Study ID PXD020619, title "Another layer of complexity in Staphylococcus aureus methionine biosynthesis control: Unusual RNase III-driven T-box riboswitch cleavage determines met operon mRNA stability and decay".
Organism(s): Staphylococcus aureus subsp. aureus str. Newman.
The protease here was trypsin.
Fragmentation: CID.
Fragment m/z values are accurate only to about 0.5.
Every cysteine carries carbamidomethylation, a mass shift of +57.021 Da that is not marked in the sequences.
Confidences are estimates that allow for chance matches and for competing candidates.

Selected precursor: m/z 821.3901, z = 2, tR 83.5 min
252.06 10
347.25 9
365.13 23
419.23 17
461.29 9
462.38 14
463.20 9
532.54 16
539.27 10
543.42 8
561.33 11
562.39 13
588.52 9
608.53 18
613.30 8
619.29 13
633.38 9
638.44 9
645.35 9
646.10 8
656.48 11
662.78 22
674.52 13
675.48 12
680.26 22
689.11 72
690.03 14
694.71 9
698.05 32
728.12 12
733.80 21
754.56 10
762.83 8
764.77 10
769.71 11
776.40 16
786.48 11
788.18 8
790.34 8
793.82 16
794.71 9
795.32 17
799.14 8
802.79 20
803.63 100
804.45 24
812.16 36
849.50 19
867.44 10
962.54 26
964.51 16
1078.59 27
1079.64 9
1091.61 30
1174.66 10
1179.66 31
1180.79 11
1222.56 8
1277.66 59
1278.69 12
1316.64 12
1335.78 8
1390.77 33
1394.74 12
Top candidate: NHIWEDATSYVNGK[Label:13C(6)15N(2)] 0.99
Mods: a heavy SILAC label on K14; Calculated mass: 1640.7674 Da; Share of listed intensity explained: 30%; Bond coverage: 8 of 13; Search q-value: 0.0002; Protein match: Aminopeptidase PepS (pepS, A0A0H3K9D2); Residues: 231-244; Organism: Staphylococcus aureus; Precursor neutral mass: 1640.766 Da
Matched peaks:
y5	588.52
y7	776.40
y9	962.54
y10	1091.61
y11	1277.66
y12	1390.77
b2	252.06
b3	365.13
b5	680.26
b6	795.32
b11	1316.64
b3-H2O	347.25
b7-NH3	849.50
p-H2O 2+	812.16
y11 iso1	1278.69